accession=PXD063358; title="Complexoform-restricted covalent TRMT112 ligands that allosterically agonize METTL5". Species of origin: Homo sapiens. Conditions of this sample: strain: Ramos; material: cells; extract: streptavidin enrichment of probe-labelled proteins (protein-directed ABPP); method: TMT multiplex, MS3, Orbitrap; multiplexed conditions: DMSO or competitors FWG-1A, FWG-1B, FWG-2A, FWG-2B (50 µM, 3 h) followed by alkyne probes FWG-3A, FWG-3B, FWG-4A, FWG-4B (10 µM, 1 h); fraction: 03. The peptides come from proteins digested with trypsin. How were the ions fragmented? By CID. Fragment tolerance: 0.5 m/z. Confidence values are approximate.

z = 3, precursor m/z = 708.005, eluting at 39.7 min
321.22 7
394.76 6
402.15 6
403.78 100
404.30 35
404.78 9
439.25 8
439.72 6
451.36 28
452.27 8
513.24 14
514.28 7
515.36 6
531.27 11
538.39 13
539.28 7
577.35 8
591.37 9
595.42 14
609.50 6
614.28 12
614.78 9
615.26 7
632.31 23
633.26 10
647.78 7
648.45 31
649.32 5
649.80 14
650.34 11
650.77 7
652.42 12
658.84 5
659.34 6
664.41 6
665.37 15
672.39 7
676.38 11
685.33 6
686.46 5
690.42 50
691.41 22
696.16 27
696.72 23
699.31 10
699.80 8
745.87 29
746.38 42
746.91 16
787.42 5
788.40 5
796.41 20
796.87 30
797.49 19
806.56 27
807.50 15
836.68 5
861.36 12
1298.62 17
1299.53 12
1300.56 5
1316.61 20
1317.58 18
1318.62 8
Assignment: [Acetyl]-SGGGTETPVGC[Carbamidomethyl]EAAPGGGSK[TMTpro]
Confidence in the match: 99%
Theoretical neutral mass: 2120.9969 Da; Explained intensity: 52%; Cleavages seen: 10 of 19
Peak annotations:
- 402.15: b5
- 403.78: y6++
- 439.25: y7++
- 451.36: y1
- 452.27: y1 isotope
- 513.24: b6-H2O
- 531.27: b6
- 538.39: y2
- 577.35: y3-H2O
- 595.42: y3
- 614.28: b7-H2O or b13-H2O++
- 632.31: b7
- 633.26: b7 isotope
- 647.78: y11++
- 649.80: b14-H2O++
- 652.42: y4
- 658.84: b14++
- 746.38: y13++
- 787.42: y14-H2O++
- 796.87: y14++
- 806.56: y6
- 807.50: y6 isotope
- 836.68: b19++
- 861.36: y15++
- 1298.62: b14-H2O
- 1299.53: b14-H2O isotope
- 1316.61: b14
- 1317.58: b14 isotope